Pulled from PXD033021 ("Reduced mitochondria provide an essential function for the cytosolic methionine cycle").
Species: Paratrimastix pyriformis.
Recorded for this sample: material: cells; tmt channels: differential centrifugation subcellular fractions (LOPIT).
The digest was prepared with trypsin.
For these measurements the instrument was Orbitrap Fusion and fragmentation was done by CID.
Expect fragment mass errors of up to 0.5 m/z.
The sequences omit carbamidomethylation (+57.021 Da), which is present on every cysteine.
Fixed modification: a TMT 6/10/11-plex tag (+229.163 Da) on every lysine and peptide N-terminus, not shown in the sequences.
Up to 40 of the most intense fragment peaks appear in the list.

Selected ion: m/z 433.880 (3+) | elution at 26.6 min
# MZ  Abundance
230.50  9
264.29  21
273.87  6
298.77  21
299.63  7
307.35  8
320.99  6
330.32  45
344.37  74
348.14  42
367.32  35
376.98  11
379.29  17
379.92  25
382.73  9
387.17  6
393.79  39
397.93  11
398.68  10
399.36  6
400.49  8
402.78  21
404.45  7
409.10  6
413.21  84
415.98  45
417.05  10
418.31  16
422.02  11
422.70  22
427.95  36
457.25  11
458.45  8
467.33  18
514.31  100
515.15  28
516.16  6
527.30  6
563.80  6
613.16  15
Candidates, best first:
#1 HCCVGGQPR | confident, 99%
Mods: only the fixed ones
Formula: C49[13C]4H87N18[15N]O15S2
Intensity explained: 45%
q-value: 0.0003
Residues the ladder does not order: G6-R9
Peak assignments:
  457.25 y4
  514.31 y5
  613.16 y6
  307.35 y6^2
  387.17 y7^2
  467.33 y8^2
  367.32 b1
  527.30 b2
  264.29 b2^2
  344.37 b3^2
  393.79 b4^2
  427.95 parent-H2O^3
  515.15 y5+i